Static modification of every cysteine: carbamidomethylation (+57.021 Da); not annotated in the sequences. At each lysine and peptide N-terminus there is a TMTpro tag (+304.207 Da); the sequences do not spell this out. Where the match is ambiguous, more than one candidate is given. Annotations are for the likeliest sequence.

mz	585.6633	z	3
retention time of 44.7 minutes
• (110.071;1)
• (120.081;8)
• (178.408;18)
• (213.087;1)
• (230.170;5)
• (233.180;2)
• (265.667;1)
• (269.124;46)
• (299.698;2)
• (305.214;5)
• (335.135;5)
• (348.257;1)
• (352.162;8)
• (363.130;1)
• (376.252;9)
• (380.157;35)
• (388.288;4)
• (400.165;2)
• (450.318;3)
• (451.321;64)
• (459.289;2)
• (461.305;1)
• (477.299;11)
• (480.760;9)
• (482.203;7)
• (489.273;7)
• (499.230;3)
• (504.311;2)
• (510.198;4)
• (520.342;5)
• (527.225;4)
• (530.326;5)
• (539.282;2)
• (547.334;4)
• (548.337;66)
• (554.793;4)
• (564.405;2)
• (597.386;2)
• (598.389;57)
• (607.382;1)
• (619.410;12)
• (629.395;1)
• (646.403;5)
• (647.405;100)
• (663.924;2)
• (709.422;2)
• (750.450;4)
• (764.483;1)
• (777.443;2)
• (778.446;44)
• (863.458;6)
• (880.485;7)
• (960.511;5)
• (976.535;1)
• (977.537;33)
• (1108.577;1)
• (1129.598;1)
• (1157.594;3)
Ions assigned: 120.081 = immonium F, 299.698 = y2 2+, 305.214 = cleaved tag, 348.257 = a1, 376.252 = b1, 380.157 = internal PD[Dehydrated]GQ, 451.321 = y1, 459.289 = b2-H2O, 477.299 = b2, 480.760 = y6-NH3 2+, 489.273 = y6 2+, 520.342 = a3, 527.225 = internal PD[Dehydrated]GQF, 530.326 = b3-H2O, 548.337 = b3, 554.793 = y7 2+, 598.389 = y2, 619.410 = a4, 629.395 = b4-H2O, 647.405 = b4, 709.422 = y3-NH3, 750.450 = a5, 778.446 = b5, 863.458 = y5-NH3, 880.485 = y5, 960.511 = y6-NH3, 977.537 = y6, 1108.577 = y7, 1129.598 = a9, 1157.594 = b9
Call: ATAVMPD[Dehydrated]GQFK
Probability correct: 0.90
Calculated monoisotopic mass: 1753.9682 Da | Explained intensity: 79% | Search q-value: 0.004 | Measured neutral mass: 1753.968 Da

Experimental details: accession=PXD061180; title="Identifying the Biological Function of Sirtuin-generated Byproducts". This sample is of Homo sapiens origin. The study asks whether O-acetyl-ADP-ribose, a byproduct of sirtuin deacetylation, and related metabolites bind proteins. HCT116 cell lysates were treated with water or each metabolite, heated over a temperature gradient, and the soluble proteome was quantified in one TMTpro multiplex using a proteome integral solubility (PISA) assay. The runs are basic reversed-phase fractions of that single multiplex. Digestion of the proteins employed trypsin. Acquisition details: instrument Orbitrap Fusion Lumos, fragmentation HCD.